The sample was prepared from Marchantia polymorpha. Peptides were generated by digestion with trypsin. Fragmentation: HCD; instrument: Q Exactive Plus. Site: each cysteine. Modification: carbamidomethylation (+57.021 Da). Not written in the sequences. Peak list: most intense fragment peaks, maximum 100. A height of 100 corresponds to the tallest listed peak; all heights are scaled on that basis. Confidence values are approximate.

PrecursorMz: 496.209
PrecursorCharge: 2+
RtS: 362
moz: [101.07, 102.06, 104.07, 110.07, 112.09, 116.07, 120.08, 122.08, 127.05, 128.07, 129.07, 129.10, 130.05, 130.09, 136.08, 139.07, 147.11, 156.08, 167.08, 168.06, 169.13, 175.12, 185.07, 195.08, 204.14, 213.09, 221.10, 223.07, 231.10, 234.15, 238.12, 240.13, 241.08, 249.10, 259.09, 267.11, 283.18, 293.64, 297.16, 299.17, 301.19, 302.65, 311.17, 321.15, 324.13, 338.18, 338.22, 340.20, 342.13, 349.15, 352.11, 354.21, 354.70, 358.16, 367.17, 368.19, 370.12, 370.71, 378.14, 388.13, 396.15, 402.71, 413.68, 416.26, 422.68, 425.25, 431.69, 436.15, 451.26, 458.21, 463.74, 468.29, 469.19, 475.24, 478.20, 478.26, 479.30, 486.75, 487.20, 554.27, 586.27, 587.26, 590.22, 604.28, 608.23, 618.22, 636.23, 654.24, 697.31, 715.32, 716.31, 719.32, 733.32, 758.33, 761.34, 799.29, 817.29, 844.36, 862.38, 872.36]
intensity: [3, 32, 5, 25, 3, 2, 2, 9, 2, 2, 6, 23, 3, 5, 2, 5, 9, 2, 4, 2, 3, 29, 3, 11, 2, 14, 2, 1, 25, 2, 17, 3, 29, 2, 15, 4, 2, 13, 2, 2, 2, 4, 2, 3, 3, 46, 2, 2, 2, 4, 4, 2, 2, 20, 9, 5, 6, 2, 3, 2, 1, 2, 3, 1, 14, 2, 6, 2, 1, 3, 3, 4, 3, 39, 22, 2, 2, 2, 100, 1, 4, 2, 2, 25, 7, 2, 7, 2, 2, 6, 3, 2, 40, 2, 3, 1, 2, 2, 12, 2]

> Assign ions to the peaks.
parent-H2O++ = 487.20, y2 = 338.18, y5 = 733.32, y3 = 475.24, a1 = 102.06, y1 = 175.12, b2-H2O = 241.08, y4 = 604.28, Imm-H = 110.07, a2 = 231.10, y5-H2O++ = 358.16, b2 = 259.09, y6-H2O++ = 422.68, y4-H2O++ = 293.64, y5++ = 367.17, b5-H2O = 636.23, b3-H2O = 370.12, y5-H2O = 715.32, y6++ = 431.69, y4++ = 302.65, internal EH = 267.11, y4-H2O = 586.27, Imm-R-NH3 = 112.09, internal EEH-H2O = 378.14, y2-NH3 = 321.15, y3-NH3 = 458.21, y6-H2O = 844.36, b3 = 388.13, y4-NH3 = 587.26, Imm-Y = 136.08, internal EH-H2O = 249.10, b6 = 817.29, b5 = 654.24, b6-H2O = 799.29, internal EEH = 396.15

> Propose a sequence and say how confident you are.
EEEEHYR, probability 99%

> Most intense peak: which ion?
m/z 487.20 represents parent-H2O++, namely the whole peptide after loss of water.